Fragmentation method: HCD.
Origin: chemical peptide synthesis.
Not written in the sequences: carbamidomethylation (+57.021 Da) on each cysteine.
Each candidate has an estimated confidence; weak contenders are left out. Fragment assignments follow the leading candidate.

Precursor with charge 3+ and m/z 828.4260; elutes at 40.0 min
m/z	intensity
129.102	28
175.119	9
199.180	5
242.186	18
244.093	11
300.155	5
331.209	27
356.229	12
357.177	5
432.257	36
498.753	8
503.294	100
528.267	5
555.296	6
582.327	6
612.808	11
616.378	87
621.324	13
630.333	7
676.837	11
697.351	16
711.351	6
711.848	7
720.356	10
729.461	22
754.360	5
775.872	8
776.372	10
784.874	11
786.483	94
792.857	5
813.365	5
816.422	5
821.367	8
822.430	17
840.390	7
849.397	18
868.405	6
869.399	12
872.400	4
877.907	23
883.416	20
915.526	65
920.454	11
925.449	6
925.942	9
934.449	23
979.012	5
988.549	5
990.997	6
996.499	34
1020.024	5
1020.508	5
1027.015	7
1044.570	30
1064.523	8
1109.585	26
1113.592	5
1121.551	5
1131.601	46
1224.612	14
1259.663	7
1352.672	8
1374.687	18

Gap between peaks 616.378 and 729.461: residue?
The distance between the peaks is 113.083, which fits the residue mass of leucine or isoleucine (L/I), 113.084.

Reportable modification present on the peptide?
None to report.

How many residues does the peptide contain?
The peptide is 23 residues long.

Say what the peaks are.
175.12 y1 +R, 331.21 y3 +GV, 432.26 y4 +T, 503.29 y5 +A, 616.38 y6 +I, 729.46 y7 +L, 786.48 y8 +G, 915.53 y9 +E, 1044.57 y10 +E, 1131.60 y11 +S, 1259.66 y12 +Q, 630.33 y12^2, 1374.69 y13 +D, 1064.52 y20^2, 1121.55 y21^2 +N, 242.19 b2 +IK, 356.23 b3 +N, 582.33 b5 +PE, 697.35 b6 +D, 883.42 b8 +GE, 996.50 b9 +L, 498.75 b9^2, 1109.59 b10 +I, 555.30 b10^2, 1224.61 b11 +D, 612.81 b11^2, 1352.67 b12 +Q, 676.84 b12^2, 720.36 b13^2 +S, 784.87 b14^2 +E, 849.40 b15^2 +E, 877.91 b16^2 +G, 934.45 b17^2 +L, 991.00 b18^2 +I, 1113.59 y11-H2O, 621.32 y12-H2O^2, 711.35 b13-H2O^2, 711.85 b13-NH3^2, 775.87 b14-H2O^2, 840.39 b15-H2O^2, 869.40 b16-NH3^2, 925.45 b17-H2O^2, 925.94 b17-NH3^2, 822.43 precursor-H2O^3, 244.09 int DQ, 300.16 int GEL, 357.18 int IDQ, 776.37 b14-H2O^2+i

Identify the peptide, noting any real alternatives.
IKNPEDGELIDQSEEGLIATGVR
Confidence: 0.99

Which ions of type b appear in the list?
b2, b3, b5, b6, b8, b9, b10, b11, b12, b13, b14, b15, b16, b17 and b18.

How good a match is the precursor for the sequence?
The calculated m/z equals 828.4256; accordingly, the error equals +0.4 ppm.

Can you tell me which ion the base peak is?
That's y5 at m/z 503.294, in other words the last 5 residues (ATGVR), charge 1+.